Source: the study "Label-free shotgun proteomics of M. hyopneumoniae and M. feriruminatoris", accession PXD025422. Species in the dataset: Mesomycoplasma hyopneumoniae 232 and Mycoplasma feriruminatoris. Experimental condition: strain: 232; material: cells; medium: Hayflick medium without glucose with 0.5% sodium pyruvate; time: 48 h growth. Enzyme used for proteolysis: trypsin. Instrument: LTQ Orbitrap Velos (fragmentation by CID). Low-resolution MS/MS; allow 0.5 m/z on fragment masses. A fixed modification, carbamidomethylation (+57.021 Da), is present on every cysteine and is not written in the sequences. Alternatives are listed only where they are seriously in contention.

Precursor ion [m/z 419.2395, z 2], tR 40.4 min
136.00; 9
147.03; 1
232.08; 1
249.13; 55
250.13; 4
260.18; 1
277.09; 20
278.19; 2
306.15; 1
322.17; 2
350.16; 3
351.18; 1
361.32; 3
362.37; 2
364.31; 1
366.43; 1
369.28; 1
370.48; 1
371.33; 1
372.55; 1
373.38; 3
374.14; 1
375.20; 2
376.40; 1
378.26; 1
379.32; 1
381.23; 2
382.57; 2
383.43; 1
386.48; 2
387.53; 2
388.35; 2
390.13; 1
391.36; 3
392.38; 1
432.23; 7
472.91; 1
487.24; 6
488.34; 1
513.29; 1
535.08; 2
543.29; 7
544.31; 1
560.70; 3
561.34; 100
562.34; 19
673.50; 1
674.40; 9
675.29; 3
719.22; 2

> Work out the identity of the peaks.
y3 +TLK 361.32
y4 +A 432.23
y5 +E 561.34
y6 +I 674.40
b2 +YI 277.09
y5-H2O 543.29
a2 249.13
y5 13C 562.34
y6 13C 675.29

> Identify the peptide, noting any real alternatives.
YIEATLK [99%]

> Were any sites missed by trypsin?
Zero missed sites.

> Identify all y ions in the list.
y3, y4, y5 and y6.